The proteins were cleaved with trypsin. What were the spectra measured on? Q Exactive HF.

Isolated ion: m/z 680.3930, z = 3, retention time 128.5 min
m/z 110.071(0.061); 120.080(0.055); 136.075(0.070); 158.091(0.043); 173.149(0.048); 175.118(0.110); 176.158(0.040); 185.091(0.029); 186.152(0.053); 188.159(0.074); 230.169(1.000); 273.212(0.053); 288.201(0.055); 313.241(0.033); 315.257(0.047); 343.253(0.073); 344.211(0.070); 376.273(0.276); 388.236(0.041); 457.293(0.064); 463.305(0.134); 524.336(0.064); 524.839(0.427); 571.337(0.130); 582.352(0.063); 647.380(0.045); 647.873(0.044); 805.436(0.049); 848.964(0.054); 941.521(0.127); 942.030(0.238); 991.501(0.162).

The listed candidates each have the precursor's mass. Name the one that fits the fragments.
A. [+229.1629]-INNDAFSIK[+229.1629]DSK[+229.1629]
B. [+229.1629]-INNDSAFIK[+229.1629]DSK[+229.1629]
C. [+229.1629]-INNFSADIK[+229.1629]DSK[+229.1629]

C ([+229.1629]-INNFSADIK[+229.1629]DSK[+229.1629]).

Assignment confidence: 0.99
Fragment matches:
Imm-F 120.080
whole tag 230.169
a1+ 315.257
b1+ 343.253
y1+ 376.273
b2+ 457.293
y2+ 463.305
y5++ 524.839
b3+ 571.337
y6++ 582.352
b5+ 805.436
y11++ 848.964
b7+ 991.501